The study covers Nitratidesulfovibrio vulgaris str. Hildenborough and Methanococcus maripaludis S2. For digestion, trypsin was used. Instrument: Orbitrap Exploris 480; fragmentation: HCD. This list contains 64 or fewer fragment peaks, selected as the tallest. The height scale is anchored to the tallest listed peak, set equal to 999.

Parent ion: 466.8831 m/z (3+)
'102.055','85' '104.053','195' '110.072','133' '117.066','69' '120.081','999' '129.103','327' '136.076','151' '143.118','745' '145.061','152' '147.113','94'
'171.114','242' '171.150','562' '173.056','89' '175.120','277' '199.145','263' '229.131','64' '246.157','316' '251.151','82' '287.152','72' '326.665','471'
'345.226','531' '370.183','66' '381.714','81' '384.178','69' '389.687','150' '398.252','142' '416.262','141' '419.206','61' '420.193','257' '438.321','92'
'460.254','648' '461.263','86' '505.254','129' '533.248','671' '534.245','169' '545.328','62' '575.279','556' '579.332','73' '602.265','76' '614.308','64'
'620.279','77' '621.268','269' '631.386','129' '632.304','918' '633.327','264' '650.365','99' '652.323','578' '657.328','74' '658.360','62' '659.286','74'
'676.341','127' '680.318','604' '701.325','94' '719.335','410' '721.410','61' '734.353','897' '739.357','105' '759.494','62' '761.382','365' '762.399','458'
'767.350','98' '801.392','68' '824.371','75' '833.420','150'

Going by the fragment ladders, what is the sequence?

In neutral form, the 3+ precursor at m/z 466.8831 has a mass of 1397.627 Da.

y-ion ladder, read starting at the C-terminus, from H2O plus a proton (19.018):
y1 175.120: +156.102 = R
y2 246.157: +71.037 = A
y3 345.226: +99.069 = V
y4 460.254: +115.028 = D
y5 575.279: +115.025 = D
y6 632.304: +57.025 = G
y7 719.335: +87.031 = S
What is left from the last y ion to MH+: 679.30 = unidentified residues

Start at 1.007 (a proton) and follow the b series from the N-terminus:
b? 419.206: +418.199 = unidentified residues
b? 533.248: +114.042 = perhaps N, or G + G
b? 680.318: +147.070 = F
b? 767.350: +87.032 = S
b? 824.371: +57.021 = G

So far the sequence reads [gap 418.199][gap 114.042]FSGDDVAR, with masses in place of the unread parts.

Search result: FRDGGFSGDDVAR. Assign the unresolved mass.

The gap of 418.199 is FRD, calculated 418.196.
The gap of 114.042 is GG, calculated 114.043.
Its calculated mass is 1397.632 Da, and the precursor gives 1397.627.

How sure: fairly high, 90%
Annotated peaks: 117.066 internal SG-CO, 120.081 imm(F), 143.118 internal VA-CO, 145.061 internal SG, 171.114 internal VA, 173.056 internal DG, 175.120 y1, 229.131 y2-NH3, 246.157 y2, 287.152 b2-NH3, 345.226 y3, 384.178 b7++, 419.206 b3, 460.254 y4, 505.254 a5, 533.248 b5, 575.279 y5, 632.304 y6, 652.323 a6, 680.318 b6, 701.325 y7-H2O, 719.335 y7, 739.357 a7, 767.350 b7, 824.371 b8